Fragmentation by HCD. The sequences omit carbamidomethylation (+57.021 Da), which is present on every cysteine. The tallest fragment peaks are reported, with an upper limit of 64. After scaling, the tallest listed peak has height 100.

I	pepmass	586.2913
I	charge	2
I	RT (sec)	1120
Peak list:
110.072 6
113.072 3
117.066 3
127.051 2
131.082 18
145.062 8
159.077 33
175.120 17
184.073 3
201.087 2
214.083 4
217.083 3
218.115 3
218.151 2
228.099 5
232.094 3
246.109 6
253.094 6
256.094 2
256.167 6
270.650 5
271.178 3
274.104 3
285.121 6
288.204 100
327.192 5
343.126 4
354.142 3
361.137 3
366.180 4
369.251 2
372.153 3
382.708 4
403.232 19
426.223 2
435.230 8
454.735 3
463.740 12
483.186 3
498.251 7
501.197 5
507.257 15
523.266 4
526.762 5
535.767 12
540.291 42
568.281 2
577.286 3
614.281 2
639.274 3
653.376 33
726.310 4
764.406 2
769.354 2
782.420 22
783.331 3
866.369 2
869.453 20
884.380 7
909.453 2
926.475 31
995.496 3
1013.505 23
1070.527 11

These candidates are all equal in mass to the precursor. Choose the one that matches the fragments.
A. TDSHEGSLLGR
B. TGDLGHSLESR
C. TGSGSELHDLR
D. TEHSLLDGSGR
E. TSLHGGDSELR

TGSGSELHDLR, option C.

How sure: 0.99
Fragment assignments: 110.07 = imm(H); 117.07 = int(GS-28); 127.05 = int(GS-18); 131.08 = a2; 145.06 = int(GS); 159.08 = b2; 175.12 = y1; 214.08 = int(SGS-18); 217.08 = int(SE); 218.12 = a3; 228.10 = b3-18; 232.09 = int(SGS); 246.11 = b3; 253.09 = int(HD); 256.09 = int(GSE-18); 271.18 = y2-17; 274.10 = int(GSE); 285.12 = b4-18; 288.20 = y2; 327.19 = y5^2; 361.14 = int(SGSE); 366.18 = int(LHD); 372.15 = b5-18; 382.71 = y6-18^2; 403.23 = y3; 426.22 = y7-18^2; 435.23 = y7^2; 454.74 = y8-18^2; 463.74 = y8^2; 498.25 = y9-18^2; 501.20 = b6-18; 507.26 = y9^2; 523.27 = y4-17; 526.76 = y10-18^2; 535.77 = y10^2; 540.29 = y4; 577.29 = precursor-18^2; 614.28 = b7-18; 653.38 = y5; 764.41 = y6-18; 769.35 = b8; 782.42 = y6; 866.37 = b9-18; 869.45 = y7; 884.38 = b9; 909.45 = y8-17; 926.48 = y8; 995.50 = y9-18; 1013.51 = y9; 1070.53 = y10